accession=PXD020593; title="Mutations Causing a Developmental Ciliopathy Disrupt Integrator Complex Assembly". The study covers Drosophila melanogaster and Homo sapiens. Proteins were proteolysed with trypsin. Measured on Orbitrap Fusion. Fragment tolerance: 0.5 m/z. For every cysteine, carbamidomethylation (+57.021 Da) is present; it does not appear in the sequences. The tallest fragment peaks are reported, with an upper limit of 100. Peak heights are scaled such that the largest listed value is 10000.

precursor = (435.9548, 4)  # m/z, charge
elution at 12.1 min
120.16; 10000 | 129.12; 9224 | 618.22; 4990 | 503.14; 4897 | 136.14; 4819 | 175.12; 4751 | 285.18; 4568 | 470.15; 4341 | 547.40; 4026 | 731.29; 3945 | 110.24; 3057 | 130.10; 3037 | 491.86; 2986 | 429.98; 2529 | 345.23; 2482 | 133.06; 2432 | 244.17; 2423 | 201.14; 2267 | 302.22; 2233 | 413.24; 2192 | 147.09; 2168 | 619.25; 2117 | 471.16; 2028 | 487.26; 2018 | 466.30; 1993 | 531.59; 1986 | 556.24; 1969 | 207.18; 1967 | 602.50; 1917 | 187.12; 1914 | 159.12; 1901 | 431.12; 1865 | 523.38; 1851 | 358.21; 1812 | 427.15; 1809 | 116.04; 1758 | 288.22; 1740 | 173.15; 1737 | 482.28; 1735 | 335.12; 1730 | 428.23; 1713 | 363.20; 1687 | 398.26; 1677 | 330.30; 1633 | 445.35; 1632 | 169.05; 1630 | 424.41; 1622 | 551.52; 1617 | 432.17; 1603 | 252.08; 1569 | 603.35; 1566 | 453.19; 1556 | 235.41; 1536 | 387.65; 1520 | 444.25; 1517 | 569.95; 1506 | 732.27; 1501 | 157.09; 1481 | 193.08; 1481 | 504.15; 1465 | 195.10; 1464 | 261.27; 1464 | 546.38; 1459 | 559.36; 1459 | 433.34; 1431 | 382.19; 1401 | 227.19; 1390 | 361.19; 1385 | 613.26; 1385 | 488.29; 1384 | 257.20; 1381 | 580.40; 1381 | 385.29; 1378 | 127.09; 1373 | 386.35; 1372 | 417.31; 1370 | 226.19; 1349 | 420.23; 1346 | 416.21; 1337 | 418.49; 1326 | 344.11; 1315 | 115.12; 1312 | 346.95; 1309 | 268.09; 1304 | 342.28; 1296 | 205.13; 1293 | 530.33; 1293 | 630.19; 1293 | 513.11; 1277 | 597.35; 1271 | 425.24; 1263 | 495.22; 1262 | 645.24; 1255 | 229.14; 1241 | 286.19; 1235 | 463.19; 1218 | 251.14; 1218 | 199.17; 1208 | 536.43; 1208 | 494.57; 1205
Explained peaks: y1 = 175.12, y2 = 361.19, y4 = 503.14, y5 = 618.22, y6 = 731.29, y8^2+ = 463.19, y9^2+ = 491.86, y10^2+ = 556.24, b2 = 285.18, b3 = 413.24, b4 = 470.15, b5 = 630.19, a1 = 129.12, imm. H = 110.24, imm. W = 159.12, y4 isotope = 504.15, y5 isotope = 619.25, y6 isotope = 732.27
Peptide: RQQGCEGGHLDAAWR
How sure: very strong
Modifications: only the fixed ones
Error: -0.5 ppm
Share of listed intensity explained: 28%
Bond coverage: 11 of 14
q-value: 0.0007
Taxon: Drosophila melanogaster